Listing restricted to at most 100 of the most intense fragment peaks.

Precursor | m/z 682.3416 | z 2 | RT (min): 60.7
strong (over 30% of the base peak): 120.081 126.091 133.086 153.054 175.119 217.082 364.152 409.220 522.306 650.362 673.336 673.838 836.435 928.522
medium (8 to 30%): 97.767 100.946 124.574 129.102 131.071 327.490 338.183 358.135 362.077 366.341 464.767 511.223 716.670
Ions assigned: 836.44 y6, 673.84 prec-17^2, 673.34 prec-18^2, 126.09 immonium K(ac)-17, 409.22 y3, 650.36 y5, 175.12 y1, 522.31 y4, 511.22 b5-17, 358.14 b4, 338.18 y2
Assignment: QGDGK(+42.01)WQLAYR 0.99
Modified residues: acetylation on K5 | Molecular formula: C61H90N18O18 | Calculated monoisotopic mass: 1362.6680 Da | Mass error: +0.4 ppm | Explained intensity: 55% | Bonds covered: 7 of 10 | Organism: Mus musculus

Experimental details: Organism(s): Mus musculus. Proteins were proteolysed with trypsin. Instrument used: Q Exactive HF.